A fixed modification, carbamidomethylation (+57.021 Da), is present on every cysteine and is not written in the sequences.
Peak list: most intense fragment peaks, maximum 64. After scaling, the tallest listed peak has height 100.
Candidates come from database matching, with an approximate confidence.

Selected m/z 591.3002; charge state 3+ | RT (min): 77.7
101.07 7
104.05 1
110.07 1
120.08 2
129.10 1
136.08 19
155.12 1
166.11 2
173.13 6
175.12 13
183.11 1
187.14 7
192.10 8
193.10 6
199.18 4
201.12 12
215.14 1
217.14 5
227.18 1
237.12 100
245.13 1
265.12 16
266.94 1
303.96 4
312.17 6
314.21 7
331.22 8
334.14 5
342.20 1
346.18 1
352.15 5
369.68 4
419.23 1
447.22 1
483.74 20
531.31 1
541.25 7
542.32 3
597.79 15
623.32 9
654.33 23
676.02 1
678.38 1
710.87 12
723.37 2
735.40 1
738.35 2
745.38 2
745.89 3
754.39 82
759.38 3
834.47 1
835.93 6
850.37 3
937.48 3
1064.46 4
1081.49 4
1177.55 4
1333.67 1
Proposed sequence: TYSLLLDVEDYERR 0.99
Modified residues: none
Elemental formula: C78H122N20O27
Matched intensity: 86%
Bonds covered: 11 of 13
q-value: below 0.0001
From protein: Protein PAT1 homolog 1 (Patl1, Q3TC46)
Measured neutral mass: 1770.879 Da
Ions assigned: y1 175.12 | y2 331.22 | y2++ 166.11 | y4 623.32 | y4++ 312.17 | y5 738.35 | y5++ 369.68 | y7++ 483.74 | y8 1081.49 | y8++ 541.25 | y9++ 597.79 | y10++ 654.33 | y11++ 710.87 | y12++ 754.39 | y13++ 835.93 | b2 265.12 | b3 352.15 | y6-NH3 850.37 | y8-NH3 1064.46 | y9-NH3 1177.55 | y12-H2O++ 745.38 | b3-H2O 334.14 | b4-H2O 447.22 | a2 237.12 | internal-SL-CO 173.13 | internal-SL-H2O 183.11 | internal-LL-CO 199.18 | internal-SL 201.12 | internal-LL 227.18 | internal-SLL 314.21 | internal-LLD 342.20 | imm(Y) 136.08 | y12-H2O++ iso1 745.89

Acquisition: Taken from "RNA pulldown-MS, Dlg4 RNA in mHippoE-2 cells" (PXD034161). Taxon: Mus musculus. Sample conditions: strain: mHippoE-2; material: hippocampal cell line lysate; extract: RNA pulldown, streptavidin-agarose, biotin elution. Peptides were produced with trypsin as the protease. The instrument used was Q Exactive HF.